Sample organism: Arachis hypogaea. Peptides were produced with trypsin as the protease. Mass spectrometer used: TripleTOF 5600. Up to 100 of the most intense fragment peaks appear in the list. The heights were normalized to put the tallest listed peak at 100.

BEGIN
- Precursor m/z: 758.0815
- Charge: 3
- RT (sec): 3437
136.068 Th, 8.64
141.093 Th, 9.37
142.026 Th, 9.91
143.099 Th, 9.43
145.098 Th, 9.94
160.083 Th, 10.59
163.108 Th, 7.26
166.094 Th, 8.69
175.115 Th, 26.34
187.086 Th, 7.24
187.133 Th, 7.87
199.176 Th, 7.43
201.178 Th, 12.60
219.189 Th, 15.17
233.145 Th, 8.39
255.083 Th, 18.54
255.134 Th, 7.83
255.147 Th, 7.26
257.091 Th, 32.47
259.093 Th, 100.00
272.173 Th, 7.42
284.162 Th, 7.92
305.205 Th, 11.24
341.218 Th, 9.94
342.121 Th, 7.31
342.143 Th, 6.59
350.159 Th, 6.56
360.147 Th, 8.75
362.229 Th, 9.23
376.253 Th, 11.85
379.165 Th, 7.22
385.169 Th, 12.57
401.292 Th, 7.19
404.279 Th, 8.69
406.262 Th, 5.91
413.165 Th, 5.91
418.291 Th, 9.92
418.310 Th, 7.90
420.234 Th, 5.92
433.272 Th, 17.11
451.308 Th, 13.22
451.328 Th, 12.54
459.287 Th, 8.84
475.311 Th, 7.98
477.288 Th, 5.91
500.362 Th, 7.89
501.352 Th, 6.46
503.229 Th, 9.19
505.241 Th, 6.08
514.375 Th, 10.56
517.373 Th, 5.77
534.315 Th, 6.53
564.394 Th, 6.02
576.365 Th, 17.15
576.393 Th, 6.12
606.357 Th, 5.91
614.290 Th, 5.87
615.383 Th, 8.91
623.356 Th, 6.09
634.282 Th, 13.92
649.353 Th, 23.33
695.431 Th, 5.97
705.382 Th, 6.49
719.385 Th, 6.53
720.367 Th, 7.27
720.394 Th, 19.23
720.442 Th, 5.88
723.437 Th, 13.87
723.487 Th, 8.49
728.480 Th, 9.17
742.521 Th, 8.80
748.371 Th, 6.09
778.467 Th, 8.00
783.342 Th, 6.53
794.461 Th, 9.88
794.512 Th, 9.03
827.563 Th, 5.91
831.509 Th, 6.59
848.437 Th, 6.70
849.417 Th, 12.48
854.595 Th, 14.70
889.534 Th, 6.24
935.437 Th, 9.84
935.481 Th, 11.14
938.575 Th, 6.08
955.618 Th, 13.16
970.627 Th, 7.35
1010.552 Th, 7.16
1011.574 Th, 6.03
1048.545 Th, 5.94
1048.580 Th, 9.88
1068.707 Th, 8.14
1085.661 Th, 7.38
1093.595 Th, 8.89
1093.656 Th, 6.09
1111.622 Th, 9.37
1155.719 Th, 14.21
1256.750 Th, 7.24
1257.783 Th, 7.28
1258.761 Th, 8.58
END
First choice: [iTRAQ8plex]-ATVFATDTILSTLMC[Carbamidomethyl]APR
Match confidence: 90%
PTMs: an iTRAQ 8-plex tag on the N-terminus and carbamidomethylation on C15; Formula: C92[13C]7H166N25[15N]O30S2; Precursor mass error: +13.9 ppm; Protein: Eukaryotic translation initiation factor 3 subunit D (Ahy_A10g051089, A0A444WYH7); Taxon: Arachis hypogaea; Observed mass: 2271.223 Da; Residues whose order the peaks leave open: T2-V3, T6-D7, T8-I9, S11-L13, M14-A16, P17-R18
Interpreted peaks:
| m/z | ion |
|---|---|
| 272.173 | y2 |
| 634.282 | y5 |
| 935.437 | y8 |
| 1048.545 | y9 |
| 376.253 | b1 |
| 576.365 | b3 |
| 723.437 | b4 |
| 794.461 | b5 |
| 1010.552 | b7 |
| 255.147 | y2-NH3 |
| 459.287 | b2-H2O |
| 1093.595 | b8-H2O |